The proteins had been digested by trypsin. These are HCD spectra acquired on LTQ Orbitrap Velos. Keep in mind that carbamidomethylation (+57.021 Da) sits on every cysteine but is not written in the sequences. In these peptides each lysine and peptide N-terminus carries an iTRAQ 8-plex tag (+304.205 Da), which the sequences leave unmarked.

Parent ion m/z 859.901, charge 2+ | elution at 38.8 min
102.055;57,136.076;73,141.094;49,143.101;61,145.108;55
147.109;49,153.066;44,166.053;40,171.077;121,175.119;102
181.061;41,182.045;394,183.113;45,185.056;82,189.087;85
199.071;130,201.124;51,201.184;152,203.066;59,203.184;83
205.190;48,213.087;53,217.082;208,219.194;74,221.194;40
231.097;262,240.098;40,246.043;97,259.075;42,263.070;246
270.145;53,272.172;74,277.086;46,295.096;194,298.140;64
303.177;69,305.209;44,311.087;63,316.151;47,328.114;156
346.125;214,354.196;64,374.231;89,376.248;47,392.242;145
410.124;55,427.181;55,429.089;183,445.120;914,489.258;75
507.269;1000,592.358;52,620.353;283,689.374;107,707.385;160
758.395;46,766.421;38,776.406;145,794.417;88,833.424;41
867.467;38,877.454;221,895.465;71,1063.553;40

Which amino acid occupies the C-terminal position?
Glutamate (E)

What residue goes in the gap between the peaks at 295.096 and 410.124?
Spacing 115.028 -> aspartate (D), residue mass 115.027.

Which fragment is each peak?
295.10 is y2 | 410.12 is y3 | 392.24 is b1 | 507.27 is b2 | 620.35 is b3 | 707.39 is b4 | 794.42 is b5 | 895.47 is b6 | 231.10 is y2-CH4SO | 277.09 is y2-H2O | 346.13 is y3-CH4SO | 489.26 is b2-H2O | 689.37 is b4-H2O | 776.41 is b5-H2O | 877.45 is b6-H2O | 1063.55 is b8-H2O | 592.36 is a3 | 766.42 is a5 | 867.47 is a6 | 298.14 is DIS-H2O internal | 316.15 is DIS internal | 102.06 is E immonium | 305.21 is cleaved tag

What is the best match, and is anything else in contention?
1. SDISSTVSEVDM[Oxidation]E, 0.99

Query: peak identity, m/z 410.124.
The m/z 410.124 peak is y3, meaning the last 3 residues (DME), charge 1+.

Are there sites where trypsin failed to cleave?
Zero missed sites.